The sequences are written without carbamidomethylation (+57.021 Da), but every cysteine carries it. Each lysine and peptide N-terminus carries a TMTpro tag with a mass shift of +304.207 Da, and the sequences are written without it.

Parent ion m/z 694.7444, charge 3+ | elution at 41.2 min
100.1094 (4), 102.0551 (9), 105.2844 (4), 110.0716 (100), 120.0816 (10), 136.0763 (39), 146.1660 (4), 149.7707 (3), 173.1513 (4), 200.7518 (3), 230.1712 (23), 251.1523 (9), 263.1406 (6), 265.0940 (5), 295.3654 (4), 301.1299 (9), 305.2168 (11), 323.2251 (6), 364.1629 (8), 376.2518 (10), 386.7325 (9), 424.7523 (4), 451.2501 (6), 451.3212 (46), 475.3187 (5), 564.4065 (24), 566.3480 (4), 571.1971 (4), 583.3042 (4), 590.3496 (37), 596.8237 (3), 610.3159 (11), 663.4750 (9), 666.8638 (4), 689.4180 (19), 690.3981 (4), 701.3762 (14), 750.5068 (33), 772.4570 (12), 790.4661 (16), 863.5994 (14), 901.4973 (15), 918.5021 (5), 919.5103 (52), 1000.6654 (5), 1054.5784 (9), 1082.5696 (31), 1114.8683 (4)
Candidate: AVDVTEYHLSVIK
Match probability: 99%
Lower-ranked matches: n/a
Chemical formula: C83[13C]14H158N18[15N]4O27; Theoretical neutral mass: 2081.2018 Da; Precursor error: +4.6 ppm; Share of listed intensity explained: 80%; Organism: Mus musculus
Peak identities: 451.3212 = y_1 | 564.4065 = y_2 | 663.4750 = y_3 | 750.5068 = y_4 | 863.5994 = y_5 | 376.2518 = b_1 | 475.3187 = b_2 | 590.3496 = b_3 | 689.4180 = b_4 | 790.4661 = b_5 | 919.5103 = b_6 | 1082.5696 = b_7 | 610.3159 = b_8(2+) | 666.8638 = b_9(2+) | 772.4570 = b_5-H2O | 901.4973 = b_6-H2O | 701.3762 = b_10-H2O(2+) | 1054.5784 = a_7 | 251.1523 = int(HL) | 301.1299 = int(YH) | 102.0551 = E immonium | 110.0716 = H immonium | 136.0763 = Y immonium | 305.2168 = intact tag

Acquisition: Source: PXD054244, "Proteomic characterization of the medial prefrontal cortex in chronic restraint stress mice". The sample derives from Mus musculus. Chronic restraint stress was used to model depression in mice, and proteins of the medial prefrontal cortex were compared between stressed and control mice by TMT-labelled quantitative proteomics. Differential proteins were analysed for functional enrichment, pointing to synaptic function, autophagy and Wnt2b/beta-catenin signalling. Conditions of this sample: material: medial prefrontal cortex. Digestion: trypsin. The instrument was Orbitrap Fusion Lumos.